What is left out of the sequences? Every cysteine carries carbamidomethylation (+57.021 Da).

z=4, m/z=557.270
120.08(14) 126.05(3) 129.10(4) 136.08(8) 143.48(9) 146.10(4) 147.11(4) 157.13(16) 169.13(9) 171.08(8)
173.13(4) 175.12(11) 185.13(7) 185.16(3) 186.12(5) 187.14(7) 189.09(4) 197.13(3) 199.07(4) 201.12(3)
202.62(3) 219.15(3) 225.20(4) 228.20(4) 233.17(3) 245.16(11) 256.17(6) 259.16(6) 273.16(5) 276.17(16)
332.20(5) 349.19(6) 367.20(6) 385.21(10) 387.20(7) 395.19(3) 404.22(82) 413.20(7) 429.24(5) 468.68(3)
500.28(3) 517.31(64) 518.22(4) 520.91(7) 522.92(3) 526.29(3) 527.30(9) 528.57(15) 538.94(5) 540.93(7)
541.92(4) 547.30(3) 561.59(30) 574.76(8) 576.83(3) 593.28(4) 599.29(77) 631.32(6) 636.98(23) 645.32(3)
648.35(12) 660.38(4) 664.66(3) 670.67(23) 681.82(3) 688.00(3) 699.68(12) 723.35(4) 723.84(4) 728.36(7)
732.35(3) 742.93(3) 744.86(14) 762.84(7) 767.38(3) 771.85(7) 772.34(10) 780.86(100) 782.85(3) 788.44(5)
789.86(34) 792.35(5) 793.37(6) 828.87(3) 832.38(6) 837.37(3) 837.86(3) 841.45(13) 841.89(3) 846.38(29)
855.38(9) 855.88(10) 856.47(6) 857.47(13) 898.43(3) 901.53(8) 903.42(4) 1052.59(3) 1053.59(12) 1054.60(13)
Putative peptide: ESTILVLSHLMSNDMIQTR + a calcium ion in place of two protons (+37.947 Da) (site open) (confidence 90%)
Protein: Condensin complex subunit 1 (dpy-28, Q9U2M1); Position in protein: 1218-1236; Species: Caenorhabditis elegans; Precursor neutral mass: 2225.051 Da
Ions assigned: internal LS-CO at 173.13, y1 at 175.12, a2 at 189.09, b2-H2O at 199.07, internal LS at 201.12, y3²⁺ at 202.62, y4²⁺ at 259.16, y2 at 276.17, y3-NH3 at 387.20, y3 at 404.22, b4-H2O at 413.20, y4-NH3 at 500.28, y4 at 517.31, b5-H2O at 526.29, y13³⁺ at 528.57, y14³⁺ at 561.59, y15³⁺ at 599.29, y5-NH3 at 631.32, y16³⁺ at 636.98, y5 at 648.35, y17³⁺ at 670.67, y18³⁺ at 699.68, b14-H2O²⁺ at 780.86, b14²⁺ at 789.86, y13²⁺ at 792.35, y14²⁺ at 841.89, b15-H2O²⁺ at 846.38, b15²⁺ at 855.38, b15²⁺ M+1 at 855.88, y15²⁺ at 898.43, b16-NH3²⁺ at 903.42

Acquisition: Sample organism: Caenorhabditis elegans. Experimental condition: treatment: BS3 cross-linking; dose: 0.5 mM BS3; extract: in-gel trypsin digest of cross-linked bands. Protease: trypsin. Source instrument: Orbitrap Ascend.